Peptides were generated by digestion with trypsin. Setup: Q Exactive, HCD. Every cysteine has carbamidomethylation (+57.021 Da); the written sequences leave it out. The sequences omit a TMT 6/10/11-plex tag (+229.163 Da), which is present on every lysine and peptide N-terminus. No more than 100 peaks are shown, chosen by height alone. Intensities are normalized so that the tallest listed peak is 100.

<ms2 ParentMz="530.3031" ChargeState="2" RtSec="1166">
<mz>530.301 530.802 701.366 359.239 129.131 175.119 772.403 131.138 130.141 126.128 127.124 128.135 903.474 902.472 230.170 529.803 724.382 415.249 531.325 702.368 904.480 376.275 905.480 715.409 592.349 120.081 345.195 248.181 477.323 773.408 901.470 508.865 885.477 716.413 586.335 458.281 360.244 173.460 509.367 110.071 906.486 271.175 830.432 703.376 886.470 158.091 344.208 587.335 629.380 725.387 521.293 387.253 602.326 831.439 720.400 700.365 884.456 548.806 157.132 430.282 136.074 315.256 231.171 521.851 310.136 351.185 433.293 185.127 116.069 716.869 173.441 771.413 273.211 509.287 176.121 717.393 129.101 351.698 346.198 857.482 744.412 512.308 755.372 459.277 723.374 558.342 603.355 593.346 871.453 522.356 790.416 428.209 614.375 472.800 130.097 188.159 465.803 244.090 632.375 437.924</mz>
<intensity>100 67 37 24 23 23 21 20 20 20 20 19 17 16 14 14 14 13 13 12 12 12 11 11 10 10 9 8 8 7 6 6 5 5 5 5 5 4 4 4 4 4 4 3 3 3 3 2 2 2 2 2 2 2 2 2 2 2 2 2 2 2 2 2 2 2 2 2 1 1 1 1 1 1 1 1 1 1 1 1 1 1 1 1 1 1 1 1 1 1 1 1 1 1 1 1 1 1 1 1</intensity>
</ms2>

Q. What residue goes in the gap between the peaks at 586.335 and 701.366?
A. Gap: 115.031 | Match: aspartate (D) | Residue mass: 115.027

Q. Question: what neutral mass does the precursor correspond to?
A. 1058.592 Da = 2 × (m/z − 1.00728).

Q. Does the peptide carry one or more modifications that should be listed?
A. No, nothing to report.

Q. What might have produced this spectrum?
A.
  DIQDAIR	95%

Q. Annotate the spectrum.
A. y1 (175.119), y3 (359.239), y5 (602.326), y6 (715.409), b1 (345.195), b2 (458.281), b3 (586.335), b4 (701.366), b5 (772.403), b6 (885.477), y1-17 (158.091), y2-17 (271.175), b5-17 (755.372), a2 (430.282), a3 (558.342), a5 (744.412), precursor-18^2 (521.293), precursor^2 (530.301), internal AI-28 (157.132), internal AI (185.127), internal QD (244.090), tag ion (230.170), reporter ion (126.128), reporter ion (127.124), reporter ion (128.135), reporter ion (129.131), reporter ion (130.141), reporter ion (131.138), y1 13C (176.121), tag ion 13C (231.171), b1 13C (346.198), y3 13C (360.244), precursor^2 13C (530.802), b3 13C (587.335), b4 13C (702.368), b4 13C2 (703.376), y6 13C (716.413), b5 13C (773.408)

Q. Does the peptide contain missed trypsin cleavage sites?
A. None were missed.

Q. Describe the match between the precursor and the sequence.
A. The computed m/z is 530.3034; the error is therefore -0.6 ppm.

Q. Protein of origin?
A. Putative receptor-like protein kinase (At2g37050, Q9ZQC2), residues 903 to 909; number of other genes with the same peptide: 4.